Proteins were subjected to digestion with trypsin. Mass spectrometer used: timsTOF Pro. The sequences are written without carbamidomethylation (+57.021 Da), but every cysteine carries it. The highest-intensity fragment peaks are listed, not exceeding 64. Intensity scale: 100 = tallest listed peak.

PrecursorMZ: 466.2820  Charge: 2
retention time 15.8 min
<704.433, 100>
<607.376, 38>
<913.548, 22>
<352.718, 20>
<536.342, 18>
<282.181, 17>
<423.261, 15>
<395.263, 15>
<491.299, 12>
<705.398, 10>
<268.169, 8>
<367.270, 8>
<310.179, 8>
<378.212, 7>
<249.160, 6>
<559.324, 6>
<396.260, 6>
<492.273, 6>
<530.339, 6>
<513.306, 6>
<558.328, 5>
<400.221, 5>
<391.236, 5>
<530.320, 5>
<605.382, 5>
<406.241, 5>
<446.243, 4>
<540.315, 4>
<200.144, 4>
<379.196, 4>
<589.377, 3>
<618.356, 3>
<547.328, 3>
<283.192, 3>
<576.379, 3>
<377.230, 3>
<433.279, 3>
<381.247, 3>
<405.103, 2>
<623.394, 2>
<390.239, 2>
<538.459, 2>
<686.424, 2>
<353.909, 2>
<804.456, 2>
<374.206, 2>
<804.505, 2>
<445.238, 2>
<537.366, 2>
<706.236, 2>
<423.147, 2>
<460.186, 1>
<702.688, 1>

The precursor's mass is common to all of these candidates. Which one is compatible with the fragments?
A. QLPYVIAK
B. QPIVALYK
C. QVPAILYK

QVPAILYK, option C. Matched b and y ions stand at 0 for A, 2 for B and 6 for C.

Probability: 99%
Peak assignments: 704.433 (y6); 607.376 (y5); 352.718 (y6^2); 536.342 (y4); 282.181 (int PAI); 423.261 (y3); 395.263 (int PAIL); 491.299 (b5-H2O); 310.179 (y2); 378.212 (b4-H2O); 492.273 (b5-NH3); 558.328 (int PAILY); 406.241 (y3-NH3); 379.196 (b4-NH3); 381.247 (int VPAI); 390.239 (int ILY)